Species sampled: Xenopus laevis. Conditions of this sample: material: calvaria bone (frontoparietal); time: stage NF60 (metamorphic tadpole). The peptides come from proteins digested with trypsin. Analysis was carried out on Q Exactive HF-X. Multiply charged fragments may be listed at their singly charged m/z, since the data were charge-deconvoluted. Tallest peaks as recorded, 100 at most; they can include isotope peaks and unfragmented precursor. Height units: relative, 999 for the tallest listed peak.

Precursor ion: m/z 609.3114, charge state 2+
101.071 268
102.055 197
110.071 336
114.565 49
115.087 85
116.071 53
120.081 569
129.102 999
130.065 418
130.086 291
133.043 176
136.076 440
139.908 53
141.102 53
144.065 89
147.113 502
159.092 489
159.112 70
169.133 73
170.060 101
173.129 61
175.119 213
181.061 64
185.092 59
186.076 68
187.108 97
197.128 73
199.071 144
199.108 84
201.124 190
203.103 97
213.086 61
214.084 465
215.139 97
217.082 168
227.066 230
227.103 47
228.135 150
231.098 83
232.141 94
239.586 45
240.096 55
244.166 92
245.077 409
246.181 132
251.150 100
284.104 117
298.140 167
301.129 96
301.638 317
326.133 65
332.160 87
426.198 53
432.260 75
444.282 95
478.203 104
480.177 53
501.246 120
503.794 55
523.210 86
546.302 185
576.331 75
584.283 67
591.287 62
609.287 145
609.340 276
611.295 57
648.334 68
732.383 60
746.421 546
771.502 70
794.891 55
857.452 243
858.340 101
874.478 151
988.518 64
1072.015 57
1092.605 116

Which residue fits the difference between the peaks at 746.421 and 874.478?
The spacing of 128.057 matches glutamine (Q), whose residue mass is 128.059.

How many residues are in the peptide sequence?
Residue count: 10.

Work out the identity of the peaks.
imm(Q) 101.071
a1 102.055
y1-H2O 129.102
y1-NH3 130.086
y1 147.113
imm(W) 159.092
a2 217.082
b2-H2O 227.066
b2 245.077
y2 246.181
b3-H2O 326.133
y3 432.260
int SINW 501.246
y4 546.302
y6 746.421
y7-NH3 857.452
y7 874.478

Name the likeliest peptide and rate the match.
EDVQSINWVK
Match probability: 99%
Other contenders: none

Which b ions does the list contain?
b2.